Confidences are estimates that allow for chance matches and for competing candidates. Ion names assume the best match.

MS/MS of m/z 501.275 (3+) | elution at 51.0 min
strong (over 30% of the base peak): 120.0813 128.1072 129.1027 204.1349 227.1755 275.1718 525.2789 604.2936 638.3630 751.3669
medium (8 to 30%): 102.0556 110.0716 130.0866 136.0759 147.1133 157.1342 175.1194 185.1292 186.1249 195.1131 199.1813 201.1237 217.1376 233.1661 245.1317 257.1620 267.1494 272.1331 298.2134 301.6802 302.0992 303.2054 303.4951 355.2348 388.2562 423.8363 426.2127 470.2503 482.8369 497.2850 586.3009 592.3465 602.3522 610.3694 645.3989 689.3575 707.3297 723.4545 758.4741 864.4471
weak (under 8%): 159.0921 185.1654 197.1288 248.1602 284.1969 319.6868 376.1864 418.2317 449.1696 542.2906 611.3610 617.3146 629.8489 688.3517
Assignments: y(1) (147.1133) | y(2) (204.1349) | y(3) (303.2054) | y(4) (418.2317) | y(6) (604.2936) | y(7) (751.3669) | y(7)++ (376.1864) | y(8) (864.4471) | b(2) (272.1331) | b(4) (426.2127) | b(5) (525.2789) | b(6) (638.3630) | b(6)++ (319.6868) | y(1)-H2O (129.1027) | y(1)-NH3 (130.0866) | y(2)-H2O (186.1249) | a(5) (497.2850) | a(6) (610.3694) | int(LL-CO) (199.1813) | int(LL) (227.1755) | int(GED) (302.0992) | int(FGED) (449.1696) | immonium E (102.0556) | immonium F (120.0813)
Proposed peptide: RDPGVLLFGEDVGK (0.99)
Mods: none
Bonds covered: 10 of 13
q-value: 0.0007

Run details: Sample species: Cohnella sp. The sample: strain: 56 VKM B-36720; genome: JAZDQE000000000; material: culture supernatant (secretome); extract: in-gel tryptic digest. The protease used was trypsin. Run on Q Exactive HF, fragmented with HCD.